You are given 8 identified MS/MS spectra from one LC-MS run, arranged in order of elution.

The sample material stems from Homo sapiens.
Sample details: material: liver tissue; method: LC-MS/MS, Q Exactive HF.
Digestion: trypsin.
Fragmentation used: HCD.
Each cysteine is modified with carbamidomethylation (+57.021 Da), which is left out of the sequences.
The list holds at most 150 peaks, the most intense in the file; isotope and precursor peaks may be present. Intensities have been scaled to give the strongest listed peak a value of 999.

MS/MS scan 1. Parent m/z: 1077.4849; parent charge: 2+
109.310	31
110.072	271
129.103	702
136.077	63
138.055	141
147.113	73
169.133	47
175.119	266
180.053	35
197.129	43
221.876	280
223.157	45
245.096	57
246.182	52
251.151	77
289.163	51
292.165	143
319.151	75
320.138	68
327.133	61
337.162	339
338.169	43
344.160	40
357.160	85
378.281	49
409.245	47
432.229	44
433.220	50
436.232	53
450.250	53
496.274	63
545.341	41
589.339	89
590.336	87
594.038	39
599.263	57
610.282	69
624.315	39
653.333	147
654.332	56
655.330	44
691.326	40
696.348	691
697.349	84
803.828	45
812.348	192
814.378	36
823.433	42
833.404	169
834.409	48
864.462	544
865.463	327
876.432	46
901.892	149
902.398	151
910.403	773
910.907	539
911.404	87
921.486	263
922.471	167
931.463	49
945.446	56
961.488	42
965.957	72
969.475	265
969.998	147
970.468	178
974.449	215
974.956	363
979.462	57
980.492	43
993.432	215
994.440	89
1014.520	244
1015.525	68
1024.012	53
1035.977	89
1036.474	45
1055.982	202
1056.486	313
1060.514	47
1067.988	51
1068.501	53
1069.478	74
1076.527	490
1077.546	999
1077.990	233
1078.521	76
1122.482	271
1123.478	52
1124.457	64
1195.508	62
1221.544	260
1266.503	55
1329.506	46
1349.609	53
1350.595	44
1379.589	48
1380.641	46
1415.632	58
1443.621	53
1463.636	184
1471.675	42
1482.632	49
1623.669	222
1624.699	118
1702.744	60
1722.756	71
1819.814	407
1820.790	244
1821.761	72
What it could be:
#1 (carb)-YKPVCNQVECHPYFNR, confident, 99%
From protein: Aldo-keto reductase family 1 member C3 (AKR1C3, P42330)
Observed mass: 2152.955 Da
Labelled peaks: 175.119 y1, 289.163 y2, 436.232 y3, 696.348 y5, 833.404 y6, 993.432 y7, 1122.482 y8, 1221.544 y9, 1349.609 y10, 1463.636 y11, 1623.669 y12, 812.348 y12++, 1722.756 y13, 1819.814 y14, 910.403 y14++, 974.449 y15++, 432.229 b3, 691.326 b5, 803.828 y12-NH3++, 901.892 y14-NH3++, 965.957 y15-NH3++, 357.160 int PVC, 599.263 int PVCNQ, 110.072 immonium H, 136.077 immonium Y, 697.349 y5 isotope, 834.409 y6 isotope, 902.398 y14-NH3++ isotope, 910.907 y14++ isotope, 911.404 y14++ 2nd isotope, 974.956 y15++ isotope, 994.440 y7 isotope, 1123.478 y8 isotope
Likely co-fragmented peptide: QAHLCVLASNCDEPM(ox)YVK, 2+, precursor 1075.99. Ions: 147.113 y1, 246.182 y2, 337.162 b3, 409.245 y3, 450.250 b4, 610.282 b5, 653.333 y5

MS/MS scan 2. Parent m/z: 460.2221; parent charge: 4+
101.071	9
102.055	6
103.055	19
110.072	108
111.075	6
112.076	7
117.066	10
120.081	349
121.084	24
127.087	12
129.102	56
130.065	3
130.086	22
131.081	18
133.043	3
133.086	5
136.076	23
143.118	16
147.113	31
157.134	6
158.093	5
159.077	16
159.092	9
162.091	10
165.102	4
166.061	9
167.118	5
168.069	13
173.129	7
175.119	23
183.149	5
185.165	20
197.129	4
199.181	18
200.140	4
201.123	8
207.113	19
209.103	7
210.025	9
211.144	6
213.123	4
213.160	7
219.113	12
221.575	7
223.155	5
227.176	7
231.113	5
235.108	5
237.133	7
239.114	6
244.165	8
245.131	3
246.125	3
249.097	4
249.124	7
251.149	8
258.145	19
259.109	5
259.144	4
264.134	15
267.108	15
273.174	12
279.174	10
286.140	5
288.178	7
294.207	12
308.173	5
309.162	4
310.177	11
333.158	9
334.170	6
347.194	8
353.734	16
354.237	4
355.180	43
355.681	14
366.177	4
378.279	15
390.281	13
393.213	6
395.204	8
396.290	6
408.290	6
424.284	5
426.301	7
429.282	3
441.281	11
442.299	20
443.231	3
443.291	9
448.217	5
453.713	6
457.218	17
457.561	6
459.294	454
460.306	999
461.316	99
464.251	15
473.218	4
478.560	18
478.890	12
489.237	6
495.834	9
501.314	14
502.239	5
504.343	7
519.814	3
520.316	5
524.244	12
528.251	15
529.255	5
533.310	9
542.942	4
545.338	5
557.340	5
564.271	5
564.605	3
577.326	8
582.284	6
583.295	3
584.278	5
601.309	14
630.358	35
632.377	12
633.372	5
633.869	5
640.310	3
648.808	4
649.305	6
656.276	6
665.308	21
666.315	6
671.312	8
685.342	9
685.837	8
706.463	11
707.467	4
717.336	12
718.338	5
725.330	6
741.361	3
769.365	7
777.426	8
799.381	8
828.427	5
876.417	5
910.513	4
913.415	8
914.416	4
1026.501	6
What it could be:
#1 FSAVHEFQNLHAM(ox)YK, confident, 99%
From protein: Glycogen [starch] synthase, liver (GYS2, P54840)
Observed mass: 1836.859 Da
Labelled peaks: 147.113 y1, 310.177 y2, 457.218 y3, 528.251 y4, 665.308 y5, 333.158 y5++, 584.278 y9++, 648.808 y10++, 717.336 y11++, 478.560 y11+++, 564.271 y14+++, 235.108 b2, 671.312 b6, 129.102 y1-H2O, 130.086 y1-NH3, 393.213 y3-CH4SO, 464.251 y4-CH4SO, 601.309 y5-CH4SO, 502.239 y8-NH3++, 207.113 a2, 131.081 int SA-CO, 159.077 int SA, 209.103 int HA, 223.155 int LH-CO, 237.133 int VH, 239.114 int HE-CO, 249.097 int HE-H2O, 251.149 int LH, 258.145 int SAV, 267.108 int HE, 308.173 int AVH, 366.177 int VHE, 395.204 int SAVH, 101.071 immonium Q, 102.055 immonium E, 110.072 immonium H, 120.081 immonium F, 136.076 immonium Y, 111.075 immonium H isotope, 121.084 immonium F isotope, 478.890 y11+++ isotope, 529.255 y4 isotope, 564.605 y14+++ isotope, 649.305 y10++ isotope, 666.315 y5 isotope

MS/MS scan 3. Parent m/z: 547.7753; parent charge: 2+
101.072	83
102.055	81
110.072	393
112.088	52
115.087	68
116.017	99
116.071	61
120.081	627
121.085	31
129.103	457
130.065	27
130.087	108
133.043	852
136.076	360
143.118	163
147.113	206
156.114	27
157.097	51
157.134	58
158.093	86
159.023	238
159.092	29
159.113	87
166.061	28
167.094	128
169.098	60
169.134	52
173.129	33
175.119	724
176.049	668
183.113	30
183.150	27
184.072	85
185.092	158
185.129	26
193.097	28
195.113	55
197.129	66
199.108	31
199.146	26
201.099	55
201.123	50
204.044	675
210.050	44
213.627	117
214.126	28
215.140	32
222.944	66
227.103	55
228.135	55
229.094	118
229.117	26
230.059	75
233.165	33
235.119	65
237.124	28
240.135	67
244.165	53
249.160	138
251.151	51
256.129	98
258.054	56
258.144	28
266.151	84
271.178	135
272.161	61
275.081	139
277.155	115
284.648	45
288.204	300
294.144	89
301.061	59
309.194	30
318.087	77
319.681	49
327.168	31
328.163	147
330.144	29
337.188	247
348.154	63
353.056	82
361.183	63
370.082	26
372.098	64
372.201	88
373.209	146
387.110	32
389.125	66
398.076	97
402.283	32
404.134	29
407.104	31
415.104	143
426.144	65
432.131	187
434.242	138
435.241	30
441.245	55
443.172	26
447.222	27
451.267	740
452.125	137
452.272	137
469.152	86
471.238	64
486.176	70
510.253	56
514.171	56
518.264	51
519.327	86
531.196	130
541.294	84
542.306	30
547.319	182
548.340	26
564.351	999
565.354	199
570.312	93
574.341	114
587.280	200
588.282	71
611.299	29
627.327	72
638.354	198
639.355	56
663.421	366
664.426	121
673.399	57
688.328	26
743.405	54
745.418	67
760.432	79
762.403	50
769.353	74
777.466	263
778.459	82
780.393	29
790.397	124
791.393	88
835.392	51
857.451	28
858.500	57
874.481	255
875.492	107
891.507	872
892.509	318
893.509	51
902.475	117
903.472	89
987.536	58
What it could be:
#1 (carb)-CNNVLYIR, confident, 99%
From protein: Small nuclear ribonucleoprotein F (SNRPF, P62306)
Observed mass: 1093.536 Da
Labelled peaks: 175.119 y1, 288.204 y2, 451.267 y3, 564.351 y4, 663.421 y5, 777.466 y6, 891.507 y7, 204.044 b1, 318.087 b2, 432.131 b3, 531.196 b4, 158.093 y1-NH3, 271.178 y2-NH3, 434.242 y3-NH3, 760.432 y6-NH3, 874.481 y7-NH3, 301.061 b2-NH3, 415.104 b3-NH3, 514.171 b4-NH3, 176.049 a1, 404.134 a3, 201.099 int NN-CO, 229.094 int NN, 249.160 int LY-CO, 277.155 int LY, 328.163 int NNV, 441.245 int NNVL, 112.088 immonium R-NH3, 133.043 immonium C(cam), 136.076 immonium Y, 435.241 y3-NH3 isotope, 452.272 y3 isotope, 565.354 y4 isotope, 664.426 y5 isotope, 875.492 y7-NH3 isotope, 892.509 y7 isotope, 893.509 y7 2nd isotope

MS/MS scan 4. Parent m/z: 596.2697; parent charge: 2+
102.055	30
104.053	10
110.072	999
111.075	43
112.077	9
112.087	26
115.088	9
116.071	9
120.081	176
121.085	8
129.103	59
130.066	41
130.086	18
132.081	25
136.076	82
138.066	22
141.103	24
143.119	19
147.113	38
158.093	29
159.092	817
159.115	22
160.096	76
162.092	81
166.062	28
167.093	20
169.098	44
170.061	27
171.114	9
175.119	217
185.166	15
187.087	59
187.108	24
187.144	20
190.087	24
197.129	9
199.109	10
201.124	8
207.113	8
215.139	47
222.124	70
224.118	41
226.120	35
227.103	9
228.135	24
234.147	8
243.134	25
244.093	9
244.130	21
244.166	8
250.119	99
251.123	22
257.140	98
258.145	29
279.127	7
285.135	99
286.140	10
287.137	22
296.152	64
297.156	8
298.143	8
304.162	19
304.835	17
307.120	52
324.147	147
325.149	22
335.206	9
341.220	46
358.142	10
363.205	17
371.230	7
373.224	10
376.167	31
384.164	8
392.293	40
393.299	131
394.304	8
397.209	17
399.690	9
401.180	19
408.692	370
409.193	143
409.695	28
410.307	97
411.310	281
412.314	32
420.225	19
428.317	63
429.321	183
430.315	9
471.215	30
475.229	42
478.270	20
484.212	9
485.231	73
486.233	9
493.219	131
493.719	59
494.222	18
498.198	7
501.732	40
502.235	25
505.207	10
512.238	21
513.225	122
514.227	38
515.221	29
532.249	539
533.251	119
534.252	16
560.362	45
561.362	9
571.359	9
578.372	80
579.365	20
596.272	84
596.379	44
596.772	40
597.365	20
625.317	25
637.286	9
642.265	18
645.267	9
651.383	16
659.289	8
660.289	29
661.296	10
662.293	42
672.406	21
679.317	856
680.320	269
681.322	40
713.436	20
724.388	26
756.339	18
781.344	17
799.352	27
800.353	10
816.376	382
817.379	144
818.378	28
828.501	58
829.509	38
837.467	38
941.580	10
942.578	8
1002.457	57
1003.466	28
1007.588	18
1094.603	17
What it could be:
#1 (ac)-FWHFGGNER, confident, 99%
From protein: Glycine N-acyltransferase (GLYAT, Q6IB77)
Observed mass: 1190.525 Da
Labelled peaks: 175.119 y1, 304.162 y2, 475.229 y4, 532.249 y5, 679.317 y6, 816.376 y7, 408.692 y7++, 1002.457 y8, 501.732 y8++, 190.087 b1, 376.167 b2, 513.225 b3, 660.289 b4, 158.093 y1-NH3, 287.137 y2-NH3, 401.180 y3-NH3, 515.221 y5-NH3, 662.293 y6-NH3, 799.352 y7-NH3, 399.690 y7-H2O++, 493.219 y8-NH3++, 162.092 a1, 485.231 a3, 596.272 p++, 244.093 int NE, 257.140 int HF-CO, 285.135 int HF, 296.152 int WH-CO, 324.147 int WH, 471.215 int WHF, 102.055 immonium E, 110.072 immonium H, 112.087 immonium R-NH3, 120.081 immonium F, 159.092 immonium W, 111.075 immonium H isotope, 121.085 immonium F isotope, 160.096 immonium W isotope, 258.145 int HF-CO isotope, 286.140 int HF isotope, 297.156 int WH-CO isotope, 325.149 int WH isotope, 409.193 y7++ isotope, 409.695 y7++ 2nd isotope, 486.233 a3 isotope, 493.719 y8-NH3++ isotope, 494.222 y8-NH3++ 2nd isotope, 502.235 y8++ isotope, 514.227 b3 isotope, 533.251 y5 isotope, 534.252 y5 2nd isotope, 596.772 p++ isotope, 661.296 b4 isotope, 680.320 y6 isotope, 681.322 y6 2nd isotope, 800.353 y7-NH3 isotope, 817.379 y7 isotope, 818.378 y7 2nd isotope, 1003.466 y8 isotope

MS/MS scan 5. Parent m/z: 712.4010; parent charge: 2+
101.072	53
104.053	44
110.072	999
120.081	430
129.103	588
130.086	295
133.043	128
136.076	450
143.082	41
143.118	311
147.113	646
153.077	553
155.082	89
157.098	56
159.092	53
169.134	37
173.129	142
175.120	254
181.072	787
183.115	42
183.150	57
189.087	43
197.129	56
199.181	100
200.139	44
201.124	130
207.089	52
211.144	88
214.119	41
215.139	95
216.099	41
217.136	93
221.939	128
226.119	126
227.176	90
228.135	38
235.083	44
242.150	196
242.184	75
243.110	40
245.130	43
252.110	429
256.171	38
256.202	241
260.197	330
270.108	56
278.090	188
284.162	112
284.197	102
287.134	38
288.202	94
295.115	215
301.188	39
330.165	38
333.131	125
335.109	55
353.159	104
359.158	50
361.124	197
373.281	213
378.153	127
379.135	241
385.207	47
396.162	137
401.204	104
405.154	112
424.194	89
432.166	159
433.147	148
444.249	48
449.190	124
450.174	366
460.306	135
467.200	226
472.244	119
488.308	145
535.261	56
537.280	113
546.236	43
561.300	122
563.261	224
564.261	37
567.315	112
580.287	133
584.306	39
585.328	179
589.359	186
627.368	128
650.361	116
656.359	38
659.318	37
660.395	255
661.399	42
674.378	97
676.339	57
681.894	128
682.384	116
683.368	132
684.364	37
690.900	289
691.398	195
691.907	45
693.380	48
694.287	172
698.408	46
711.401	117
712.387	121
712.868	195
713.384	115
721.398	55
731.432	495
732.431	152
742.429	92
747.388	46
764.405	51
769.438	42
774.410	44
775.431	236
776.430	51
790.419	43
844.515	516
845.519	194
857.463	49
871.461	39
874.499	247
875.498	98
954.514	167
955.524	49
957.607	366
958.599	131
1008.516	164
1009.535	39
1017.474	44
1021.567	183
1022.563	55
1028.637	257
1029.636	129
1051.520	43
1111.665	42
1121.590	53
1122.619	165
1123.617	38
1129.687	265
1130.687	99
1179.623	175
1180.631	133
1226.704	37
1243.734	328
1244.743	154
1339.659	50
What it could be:
#1 (carb)-HNTALLAATDLLK, confident, 99%
From protein: Ubiquinone biosynthesis monooxygenase COQ6, mitochondrial (COQ6, Q9Y2Z9)
Observed mass: 1422.787 Da
Labelled peaks: 147.113 y1, 260.197 y2, 373.281 y3, 488.308 y4, 589.359 y5, 660.395 y6, 731.432 y7, 844.515 y8, 957.607 y9, 1028.637 y10, 1129.687 y11, 1243.734 y12, 181.072 b1, 295.115 b2, 396.162 b3, 467.200 b4, 580.287 b5, 764.405 b7, 1051.520 b10, 129.103 y1-H2O, 130.086 y1-NH3, 1111.665 y11-H2O, 1226.704 y12-NH3, 278.090 b2-NH3, 378.153 b3-H2O, 379.135 b3-NH3, 449.190 b4-H2O, 450.174 b4-NH3, 563.261 b5-NH3, 676.339 b6-NH3, 747.388 b7-NH3, 153.077 a1, 143.082 int AA, 199.181 int LL-CO, 216.099 int NT, 227.176 int LL, 287.134 int NTA, 330.165 int TDL, 359.158 int AATD, 401.204 int ATDL, 110.072 immonium H, 564.261 b5-NH3 isotope, 661.399 y6 isotope, 732.431 y7 isotope, 845.519 y8 isotope, 1029.636 y10 isotope, 1130.687 y11 isotope, 1244.743 y12 isotope

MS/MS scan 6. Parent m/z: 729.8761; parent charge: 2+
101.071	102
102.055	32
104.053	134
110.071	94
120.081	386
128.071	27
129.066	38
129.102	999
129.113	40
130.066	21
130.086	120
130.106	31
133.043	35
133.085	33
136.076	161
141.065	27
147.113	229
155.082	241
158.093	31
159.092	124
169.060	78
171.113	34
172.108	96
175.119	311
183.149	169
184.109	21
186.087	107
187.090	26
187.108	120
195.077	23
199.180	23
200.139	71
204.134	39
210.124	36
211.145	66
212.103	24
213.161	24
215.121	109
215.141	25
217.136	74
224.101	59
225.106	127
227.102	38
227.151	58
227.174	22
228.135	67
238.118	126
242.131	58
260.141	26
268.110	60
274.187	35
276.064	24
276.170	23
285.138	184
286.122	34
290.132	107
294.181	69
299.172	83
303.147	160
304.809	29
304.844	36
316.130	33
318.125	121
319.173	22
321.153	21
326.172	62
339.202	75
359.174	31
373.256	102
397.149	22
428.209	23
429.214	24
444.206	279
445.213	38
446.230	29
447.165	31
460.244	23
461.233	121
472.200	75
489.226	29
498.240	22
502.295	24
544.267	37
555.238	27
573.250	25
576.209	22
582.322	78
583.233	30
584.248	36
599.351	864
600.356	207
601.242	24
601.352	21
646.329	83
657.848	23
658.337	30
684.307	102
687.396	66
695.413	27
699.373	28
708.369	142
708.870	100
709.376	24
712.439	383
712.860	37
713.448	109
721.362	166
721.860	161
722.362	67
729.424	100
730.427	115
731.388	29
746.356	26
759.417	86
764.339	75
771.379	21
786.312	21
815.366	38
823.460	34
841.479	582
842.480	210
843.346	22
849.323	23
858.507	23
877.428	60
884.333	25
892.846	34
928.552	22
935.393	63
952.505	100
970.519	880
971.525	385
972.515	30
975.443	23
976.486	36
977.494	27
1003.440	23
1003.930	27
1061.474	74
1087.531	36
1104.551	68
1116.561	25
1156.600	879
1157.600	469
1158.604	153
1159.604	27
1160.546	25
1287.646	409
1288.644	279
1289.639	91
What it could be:
#1 (carb)-KMWEELPEVVR, confident, 99%
From protein: D-beta-hydroxybutyrate dehydrogenase, mitochondrial (BDH1, Q02338)
Observed mass: 1457.738 Da
Labelled peaks: 175.119 y1, 274.187 y2, 373.256 y3, 502.295 y4, 599.351 y5, 712.439 y6, 841.479 y7, 970.519 y8, 1156.600 y9, 1287.646 y10, 172.108 b1, 303.147 b2, 489.226 b3, 158.093 y1-NH3, 582.322 y5-NH3, 695.413 y6-NH3, 952.505 y8-H2O, 285.138 b2-H2O, 286.122 b2-NH3, 472.200 b3-NH3, 601.242 b4-NH3, 461.233 a3, 721.362 p-NH3++, 183.149 int LP-CO, 211.145 int LP, 227.102 int PE, 290.132 int MW-CO, 316.130 int WE, 318.125 int MW, 326.172 int PEV, 576.209 int MWEE, 102.055 immonium E, 104.053 immonium M, 129.113 immonium R, 159.092 immonium W, 600.356 y5 isotope, 713.448 y6 isotope, 721.860 p-NH3++ isotope, 722.362 p-NH3++ 2nd isotope, 842.480 y7 isotope, 971.525 y8 isotope, 1157.600 y9 isotope, 1158.604 y9 2nd isotope, 1159.604 y9 3rd isotope, 1288.644 y10 isotope, 1289.639 y10 2nd isotope

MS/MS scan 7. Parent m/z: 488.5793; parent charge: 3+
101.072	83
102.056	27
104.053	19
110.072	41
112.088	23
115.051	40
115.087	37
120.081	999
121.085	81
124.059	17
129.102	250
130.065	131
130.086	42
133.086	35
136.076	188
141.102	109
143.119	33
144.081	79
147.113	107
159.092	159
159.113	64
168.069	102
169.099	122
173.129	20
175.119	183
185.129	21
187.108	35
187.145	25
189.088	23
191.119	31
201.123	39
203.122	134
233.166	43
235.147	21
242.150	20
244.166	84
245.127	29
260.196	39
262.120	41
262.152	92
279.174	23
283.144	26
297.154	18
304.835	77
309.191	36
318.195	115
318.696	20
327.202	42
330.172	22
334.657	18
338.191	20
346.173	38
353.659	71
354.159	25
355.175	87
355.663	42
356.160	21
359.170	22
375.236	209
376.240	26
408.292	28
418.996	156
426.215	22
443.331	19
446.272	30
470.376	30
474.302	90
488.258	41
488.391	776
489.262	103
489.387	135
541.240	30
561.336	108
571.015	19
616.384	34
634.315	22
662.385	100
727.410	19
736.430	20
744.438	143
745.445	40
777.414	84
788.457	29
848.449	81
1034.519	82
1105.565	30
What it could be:
#1 (carb)-AFPAWADTSVLSR, confident, 99%
From protein: Methylmalonate-semialdehyde/malonate-semialdehyde dehydrogenase [acylating], mitochondrial (ALDH6A1, Q02252)
Observed mass: 1462.716 Da
Labelled peaks: 175.119 y1, 262.152 y2, 375.236 y3, 474.302 y4, 561.336 y5, 662.385 y6, 777.414 y7, 848.449 y8, 1034.519 y9, 1105.565 y10, 115.051 b1, 262.120 b2, 359.170 b3, 245.127 y2-NH3, 141.102 int PA-CO, 159.113 int SV-CO, 169.099 int PA, 173.129 int LS-CO, 187.108 int SV, 189.088 int TS, 201.123 int LS, 355.175 int PAW, 426.215 int PAWA, 541.240 int PAWAD, 112.088 immonium R-NH3, 120.081 immonium F, 159.092 immonium W, 121.085 immonium F isotope, 376.240 y3 isotope

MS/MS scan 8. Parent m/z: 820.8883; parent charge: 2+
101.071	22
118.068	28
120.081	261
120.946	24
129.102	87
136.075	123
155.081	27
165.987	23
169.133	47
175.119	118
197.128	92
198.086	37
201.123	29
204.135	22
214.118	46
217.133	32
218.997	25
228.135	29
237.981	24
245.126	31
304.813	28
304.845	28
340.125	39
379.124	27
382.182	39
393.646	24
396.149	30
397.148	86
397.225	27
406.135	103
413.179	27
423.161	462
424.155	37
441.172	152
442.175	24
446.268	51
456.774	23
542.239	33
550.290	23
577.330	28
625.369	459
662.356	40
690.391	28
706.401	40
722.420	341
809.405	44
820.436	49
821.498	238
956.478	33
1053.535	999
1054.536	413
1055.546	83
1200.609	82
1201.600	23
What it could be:
#1 (pyro)-QNNTFPFFSEGITR, confident, 99%
From protein: TBC1 domain family member 2A (TBC1D2, Q9BYX2)
Observed mass: 1639.762 Da
Labelled peaks: 175.119 y1, 446.268 y4, 662.356 y6, 809.405 y7, 956.478 y8, 1053.535 y9, 1200.609 y10, 340.125 b3, 441.172 b4, 423.161 b4-H2O, 424.155 b4-NH3, 198.086 a2, 413.179 a4, 217.133 int FP-CO, 245.126 int FP, 101.071 immonium Q, 120.081 immonium F, 442.175 b4 isotope, 1054.536 y9 isotope, 1055.546 y9 2nd isotope